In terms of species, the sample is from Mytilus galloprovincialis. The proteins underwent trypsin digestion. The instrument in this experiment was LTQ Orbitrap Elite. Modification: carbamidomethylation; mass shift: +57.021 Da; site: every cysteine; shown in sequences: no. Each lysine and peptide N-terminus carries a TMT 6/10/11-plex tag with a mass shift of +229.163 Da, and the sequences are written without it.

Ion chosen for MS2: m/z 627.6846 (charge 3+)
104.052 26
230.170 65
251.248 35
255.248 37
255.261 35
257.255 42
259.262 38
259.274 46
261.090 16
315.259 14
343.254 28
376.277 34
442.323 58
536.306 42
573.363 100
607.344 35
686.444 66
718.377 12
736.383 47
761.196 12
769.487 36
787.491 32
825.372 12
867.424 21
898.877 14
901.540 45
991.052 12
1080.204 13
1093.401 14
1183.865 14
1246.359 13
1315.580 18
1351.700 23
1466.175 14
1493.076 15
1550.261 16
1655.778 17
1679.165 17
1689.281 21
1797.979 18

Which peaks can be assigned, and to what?
- b3, 573.363
- b4, 686.444
- whole tag, 230.170
- b2, 442.323
- y4, 736.383
- b6, 901.540
- y2, 536.306
- b5-H2O, 769.487
- y3, 607.344
- y1, 376.277
- b5, 787.491
- b1, 343.254
- immonium M, 104.052
- y5, 867.424
- int. ME, 261.090
- a1, 315.259
- y4-H2O, 718.377

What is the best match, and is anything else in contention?
IVMLTNLMEACK
Probability: 0.99

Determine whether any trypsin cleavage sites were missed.
Count: 0.

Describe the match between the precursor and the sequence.
m/z calculated: 627.6853. Resulting error: -1.0 ppm.

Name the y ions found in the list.
y1, y2, y3, y4 and y5.